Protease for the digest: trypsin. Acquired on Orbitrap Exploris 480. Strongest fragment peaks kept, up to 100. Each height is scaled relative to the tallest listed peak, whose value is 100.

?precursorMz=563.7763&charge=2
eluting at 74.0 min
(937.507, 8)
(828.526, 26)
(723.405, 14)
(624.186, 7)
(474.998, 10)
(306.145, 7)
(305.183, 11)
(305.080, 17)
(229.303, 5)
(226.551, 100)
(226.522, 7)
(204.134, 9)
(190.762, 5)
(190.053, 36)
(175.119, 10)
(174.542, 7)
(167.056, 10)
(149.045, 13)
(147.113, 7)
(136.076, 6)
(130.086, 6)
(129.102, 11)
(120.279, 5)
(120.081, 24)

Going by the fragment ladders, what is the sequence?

A neutral mass of 1125.538 Da follows from the precursor at m/z 563.7763 with charge 2+.

y ions, from the C-terminus, starting at water plus a proton (19.018):
y1 147.113: +128.095 = K
y2 204.134: +57.021 = G
y3 305.183: +101.049 = T
y? 723.405: +418.222 = unidentified residues
y? 937.507: +214.102 = perhaps D + V (order unknown)
Last y ion to whole peptide (MH+): 189.04 = M(+15.99) with the terminal +42.01

b series, reading in from the N-terminus, initial value a proton (1.007):
b1 190.053: +189.046 = M(+15.99) with the terminal +42.01
b2 305.080: +115.027 = D

The complement of y 723.405 lies 99.07 from b 305.080: V

The steps fix [Acetyl]-M[Oxidation]DV<418.222>TGK, where a mass stands for residues that they leave open.

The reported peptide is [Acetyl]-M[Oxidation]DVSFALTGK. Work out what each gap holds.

SFAL weighs 418.222, for the gap of 418.222.
Total: 1125.538 Da calculated, 1125.538 Da from the precursor.

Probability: 99%
Labelled peaks:
| m/z | ion |
|---|---|
| 190.053 | b1+ |
| 120.081 | Imm-F |
| 305.080 | b2+ |
| 723.405 | y7+ |
| 129.102 | y1-H2O+ |
| 305.183 | y3+ |
| 204.134 | y2+ |
| 937.507 | y9+ |
| 147.113 | y1+ |
| 306.145 | int SFA |
| 130.086 | y1-NH3+ |